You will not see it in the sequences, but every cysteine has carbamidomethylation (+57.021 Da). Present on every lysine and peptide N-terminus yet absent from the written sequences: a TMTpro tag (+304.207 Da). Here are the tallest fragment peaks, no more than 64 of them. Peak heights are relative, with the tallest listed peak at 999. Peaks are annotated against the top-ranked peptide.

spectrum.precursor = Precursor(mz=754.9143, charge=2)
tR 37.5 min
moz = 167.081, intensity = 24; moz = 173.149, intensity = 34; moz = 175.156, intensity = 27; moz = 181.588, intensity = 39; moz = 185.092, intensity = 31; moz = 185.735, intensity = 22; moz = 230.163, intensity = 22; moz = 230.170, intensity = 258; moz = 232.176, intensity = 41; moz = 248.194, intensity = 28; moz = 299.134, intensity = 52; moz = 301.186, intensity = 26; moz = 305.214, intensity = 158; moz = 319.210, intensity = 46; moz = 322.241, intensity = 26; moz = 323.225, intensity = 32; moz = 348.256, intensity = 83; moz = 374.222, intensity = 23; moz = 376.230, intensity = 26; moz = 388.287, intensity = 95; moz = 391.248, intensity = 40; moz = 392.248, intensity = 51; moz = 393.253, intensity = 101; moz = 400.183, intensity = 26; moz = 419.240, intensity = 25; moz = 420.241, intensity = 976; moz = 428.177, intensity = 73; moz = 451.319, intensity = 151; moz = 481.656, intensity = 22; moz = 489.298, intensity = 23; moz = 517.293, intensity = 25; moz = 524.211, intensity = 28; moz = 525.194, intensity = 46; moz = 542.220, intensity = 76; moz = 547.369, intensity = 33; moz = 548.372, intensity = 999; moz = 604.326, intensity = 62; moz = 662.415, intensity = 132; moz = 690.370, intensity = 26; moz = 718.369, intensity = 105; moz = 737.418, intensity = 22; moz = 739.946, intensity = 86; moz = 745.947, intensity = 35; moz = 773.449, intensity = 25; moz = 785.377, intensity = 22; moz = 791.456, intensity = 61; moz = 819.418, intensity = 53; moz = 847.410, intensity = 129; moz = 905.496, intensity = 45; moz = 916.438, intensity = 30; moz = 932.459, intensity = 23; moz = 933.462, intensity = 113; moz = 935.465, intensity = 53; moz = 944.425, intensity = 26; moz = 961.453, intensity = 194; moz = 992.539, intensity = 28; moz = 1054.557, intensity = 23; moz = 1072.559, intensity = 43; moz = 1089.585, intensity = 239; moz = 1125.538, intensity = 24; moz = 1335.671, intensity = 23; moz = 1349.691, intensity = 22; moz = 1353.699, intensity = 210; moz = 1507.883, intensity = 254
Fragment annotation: 451.319: y1 +K; 548.372: y2 +P; 662.415: y3 +N; 791.456: y4 +E; 905.496: y5 +N; 992.539: y6 +S; 1089.585: y7 +P; 420.241: b1 +D; 517.293: b2 +P; 604.326: b3 +S; 718.369: b4 +N; 847.410: b5 +E; 961.453: b6 +N; 773.449: y4-H2O; 1072.559: y7-NH3; 944.425: b6-NH3; 392.248: a1; 489.298: a2; 690.370: a4; 819.418: a5; 933.462: a6; 167.081: PS-H2O internal; 185.092: PS internal; 299.134: PSN internal; 428.177: PSNE internal; 542.220: PSNEN internal; 305.214: whole tag
Candidate: DPSNENPK (99%)
PTMs: only the fixed ones
Calculated mass: 1507.8128 Da
Share of listed intensity explained: 67%
From protein: Antiviral innate immune response receptor RIG-I (Rigi, Q6Q899)
Position in protein: 604-611

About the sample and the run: Source species: Mus musculus. Sample details: material: chondrocytes; extract: total protein (unenriched); fraction: 07. The protease used was trypsin. The spectra were recorded on Orbitrap Fusion Lumos.